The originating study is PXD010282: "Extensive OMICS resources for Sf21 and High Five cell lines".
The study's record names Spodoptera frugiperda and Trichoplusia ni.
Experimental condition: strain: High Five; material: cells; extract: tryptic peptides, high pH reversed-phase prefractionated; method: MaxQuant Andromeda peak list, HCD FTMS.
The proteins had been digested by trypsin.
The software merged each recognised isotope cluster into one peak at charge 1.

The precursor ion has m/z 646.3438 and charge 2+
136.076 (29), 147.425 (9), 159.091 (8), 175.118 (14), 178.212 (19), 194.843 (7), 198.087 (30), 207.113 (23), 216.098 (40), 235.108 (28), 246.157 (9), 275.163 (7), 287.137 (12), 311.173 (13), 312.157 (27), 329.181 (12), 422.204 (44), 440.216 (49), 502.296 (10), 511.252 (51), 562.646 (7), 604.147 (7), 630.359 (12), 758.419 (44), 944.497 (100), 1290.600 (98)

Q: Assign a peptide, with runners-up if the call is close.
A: {"YAIWQQIVDR": "near certain, 99%"}

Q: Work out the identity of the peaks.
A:
* 136.076 = imm. Y
* 159.091 = imm. W
* 175.118 = y1
* 207.113 = a2
* 235.108 = b2
* 502.296 = y4
* 630.359 = y5
* 758.419 = y6
* 944.497 = y7

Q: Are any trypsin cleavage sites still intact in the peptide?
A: None were missed.

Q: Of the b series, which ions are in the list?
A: b2.